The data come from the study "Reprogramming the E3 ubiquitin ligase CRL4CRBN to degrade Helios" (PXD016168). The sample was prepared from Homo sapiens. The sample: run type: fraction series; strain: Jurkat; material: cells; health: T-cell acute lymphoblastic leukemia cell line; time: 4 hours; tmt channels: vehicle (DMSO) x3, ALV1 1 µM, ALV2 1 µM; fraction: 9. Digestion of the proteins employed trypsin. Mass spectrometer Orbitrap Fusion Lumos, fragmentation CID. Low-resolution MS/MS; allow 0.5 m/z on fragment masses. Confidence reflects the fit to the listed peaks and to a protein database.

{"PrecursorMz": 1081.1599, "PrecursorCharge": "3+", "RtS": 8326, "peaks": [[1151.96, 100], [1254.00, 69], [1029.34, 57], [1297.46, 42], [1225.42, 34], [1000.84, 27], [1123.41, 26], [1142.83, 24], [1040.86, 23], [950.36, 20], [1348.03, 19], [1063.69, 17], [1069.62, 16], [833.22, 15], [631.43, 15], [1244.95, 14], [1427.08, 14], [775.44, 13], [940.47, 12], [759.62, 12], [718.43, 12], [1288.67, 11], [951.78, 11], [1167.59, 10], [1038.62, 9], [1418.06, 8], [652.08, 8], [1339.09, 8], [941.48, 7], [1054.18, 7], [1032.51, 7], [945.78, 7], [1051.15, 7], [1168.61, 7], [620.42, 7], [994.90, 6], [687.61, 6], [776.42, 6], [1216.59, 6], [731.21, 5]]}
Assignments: 620.42 y3 +PM[+15.9949]K[+229.1629] | 652.08 y9 2+ | 687.61 y10 2+ +A | 759.62 y12 2+ +GS | 833.22 y13 2+ +F | 950.36 y15 2+ +SM[+15.9949] | 1029.34 y17 2+ +GT | 1123.41 y19 2+ +TS | 1151.96 y20 2+ +G | 1225.42 y21 2+ +F | 1254.00 y22 2+ +G | 1297.46 y23 2+ +S | 1348.03 y24 2+ +T | 1427.08 y26 2+ +GT | 951.78 y26 3+ | 940.47 b9 | 1063.69 y18-H2O 2+ | 631.43 b6-H2O | 718.43 b7-H2O | 775.44 b8-H2O | 1167.59 b12-H2O | 1000.84 y16 2+ or y27 3+ | 776.42 b8-H2O isotope | 941.48 b9 isotope | 1168.61 b12-H2O isotope
First choice: [+42.0106]-SLFGTTSGFGTSGTSM[+15.9949]FGSATTDNHNPM[+15.9949]K[+229.1629], 99%
Mods: acetylation on the N-terminus, oxidation on M16, oxidation on M28 and a TMT 6/10/11-plex tag on K29 | Error: +1.1 ppm | Backbone bonds with an ion: 14 of 28 | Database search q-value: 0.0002 | Taxon: Homo sapiens | Neutral mass: 3240.458 Da | Residues whose order the peaks leave open: S1-F3, G4-T5, T11-S12, G13-T14, S15-M16, G18-S19, T21-N26, P27-K29